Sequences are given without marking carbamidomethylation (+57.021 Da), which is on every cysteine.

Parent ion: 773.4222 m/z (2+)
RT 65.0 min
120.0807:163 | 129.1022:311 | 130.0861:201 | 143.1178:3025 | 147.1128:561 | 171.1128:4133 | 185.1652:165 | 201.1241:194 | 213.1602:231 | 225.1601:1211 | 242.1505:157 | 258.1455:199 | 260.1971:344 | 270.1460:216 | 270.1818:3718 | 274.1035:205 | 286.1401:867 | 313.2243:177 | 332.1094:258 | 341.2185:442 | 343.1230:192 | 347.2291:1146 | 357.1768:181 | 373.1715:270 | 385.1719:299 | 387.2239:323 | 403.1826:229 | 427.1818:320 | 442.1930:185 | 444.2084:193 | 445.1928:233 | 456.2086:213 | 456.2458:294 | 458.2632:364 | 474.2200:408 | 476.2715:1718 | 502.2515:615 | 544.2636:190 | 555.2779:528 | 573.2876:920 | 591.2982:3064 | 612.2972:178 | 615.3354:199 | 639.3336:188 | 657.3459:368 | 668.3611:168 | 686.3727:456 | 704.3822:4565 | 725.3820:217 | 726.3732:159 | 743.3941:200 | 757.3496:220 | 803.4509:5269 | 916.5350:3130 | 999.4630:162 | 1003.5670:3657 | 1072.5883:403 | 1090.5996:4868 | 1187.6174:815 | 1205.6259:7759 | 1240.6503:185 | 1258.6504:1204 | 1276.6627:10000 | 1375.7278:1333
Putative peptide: GLVADSSLVIDESLK
Chance of being right: 99%
Modified residues: none
Chemical formula: C67H116N16O25
Precursor mass error: +0.1 ppm
Bond coverage: 13 of 14
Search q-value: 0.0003
Interpreted peaks:
120.0807:163 <none> | 129.1022:311 <y1-H2O+> | 130.0861:201 <y1-NH3+> | 143.1178:3025 <a2+> | 147.1128:561 <y1+> | 171.1128:4133 <b2+> | 185.1652:165 <int LV-CO> | 201.1241:194 <int SL> | 213.1602:231 <int LV> | 225.1601:1211 <none> | 242.1505:157 <none> | 258.1455:199 <none> | 260.1971:344 <y2+> | 270.1460:216 <none> | 270.1818:3718 <b3+> | 274.1035:205 <int ADS> | 286.1401:867 <int VAD> | 313.2243:177 <a4+> | 332.1094:258 <int DES> | 341.2185:442 <b4+> | 343.1230:192 <none> | 347.2291:1146 <y3+> | 357.1768:181 <none> | 373.1715:270 <int VADS> | 385.1719:299 <none> | 387.2239:323 <int SSLV> | 403.1826:229 <int DSSL> | 427.1818:320 <none> | 442.1930:185 <none> | 444.2084:193 <none> | 445.1928:233 <int IDES> | 456.2086:213 <none> | 456.2458:294 <b5+> | 458.2632:364 <y4-H2O+> | 474.2200:408 <none> | 476.2715:1718 <y4+> | 502.2515:615 <none> | 544.2636:190 <none> | 555.2779:528 <none> | 573.2876:920 <y5-H2O+> | 591.2982:3064 <y5+> | 612.2972:178 <b7-H2O+> | 615.3354:199 <none> | 639.3336:188 <none> | 657.3459:368 <none> | 668.3611:168 <none> | 686.3727:456 <y6-H2O+> | 704.3822:4565 <y6+> | 725.3820:217 <b8-H2O+> | 726.3732:159 <none> | 743.3941:200 <b8+> | 757.3496:220 <none> | 803.4509:5269 <y7+> | 916.5350:3130 <y8+> | 999.4630:162 <none> | 1003.5670:3657 <y9+> | 1072.5883:403 <y10-H2O+> | 1090.5996:4868 <y10+> | 1187.6174:815 <y11-H2O+> | 1205.6259:7759 <y11+> | 1240.6503:185 <none> | 1258.6504:1204 <y12-H2O+> | 1276.6627:10000 <y12+> | 1375.7278:1333 <y13+>

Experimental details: Protease for the digest: trypsin. Acquisition was done on Orbitrap Exploris 480.